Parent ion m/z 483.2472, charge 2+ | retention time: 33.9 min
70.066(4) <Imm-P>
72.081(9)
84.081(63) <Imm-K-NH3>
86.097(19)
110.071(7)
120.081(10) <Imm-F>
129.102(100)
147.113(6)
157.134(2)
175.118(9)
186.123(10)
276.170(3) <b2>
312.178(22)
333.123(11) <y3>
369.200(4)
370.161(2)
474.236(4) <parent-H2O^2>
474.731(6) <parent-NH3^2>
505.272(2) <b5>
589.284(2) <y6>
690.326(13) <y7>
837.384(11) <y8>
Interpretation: KFTAGKPGC[+57.0215]
ID confidence: high
Modified residues: carbamidomethylation on C9 | Molecular formula: C42H68N12O12S | Theoretical neutral mass: 964.4800 Da | Matched intensity: 41% | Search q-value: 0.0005 | Protein's organism: Pseudomonas putida | Stretches of unproven order: A4-G5, P7-C9

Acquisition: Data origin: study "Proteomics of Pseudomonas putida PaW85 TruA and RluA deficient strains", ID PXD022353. Biological source: Pseudomonas putida KT2440. Recorded for this sample: strain: PaW85 (KT2440 isogenic); material: whole cells; genotype: wild type; medium: M9 glucose + casamino acids; time: mid-log phase. Peptides were generated by digestion with trypsin. The instrument in this experiment was LTQ Orbitrap XL.